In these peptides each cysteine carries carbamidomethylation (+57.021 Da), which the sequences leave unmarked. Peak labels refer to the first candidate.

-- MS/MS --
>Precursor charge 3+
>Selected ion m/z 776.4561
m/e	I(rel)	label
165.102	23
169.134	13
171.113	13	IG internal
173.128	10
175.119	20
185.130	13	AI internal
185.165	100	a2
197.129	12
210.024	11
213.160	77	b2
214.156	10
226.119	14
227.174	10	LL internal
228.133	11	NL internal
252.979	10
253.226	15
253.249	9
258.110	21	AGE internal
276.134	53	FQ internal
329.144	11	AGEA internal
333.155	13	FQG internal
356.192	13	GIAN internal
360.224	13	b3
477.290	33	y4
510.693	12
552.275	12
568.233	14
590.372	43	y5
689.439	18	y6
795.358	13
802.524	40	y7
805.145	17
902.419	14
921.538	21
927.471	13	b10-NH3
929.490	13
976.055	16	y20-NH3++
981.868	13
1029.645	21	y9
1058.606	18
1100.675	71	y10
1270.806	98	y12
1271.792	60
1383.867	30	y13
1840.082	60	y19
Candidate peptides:
1. IVFQGAGEAAIGIANLLVLAMKK | confident
Elemental formula: C107H183N27O28S; Calculated mass: 2326.3447 Da; Mass error: +0.8 ppm; Matched intensity: 69%; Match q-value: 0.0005; Source protein: Malic enzyme (NEMVEDRAFT_v1g173675, A7SRZ0); Protein positions: 297-319; Order not fixed by the main ion series: I1-V2, G5-A10, G12-I13, N15-L16, A20-K23

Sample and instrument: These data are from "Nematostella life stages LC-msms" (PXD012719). Derived from Nematostella vectensis. The protein sample was treated with trypsin for digestion. Acquired on Q Exactive. Where isotope peaks gave a fragment's charge, it was converted to its singly charged m/z.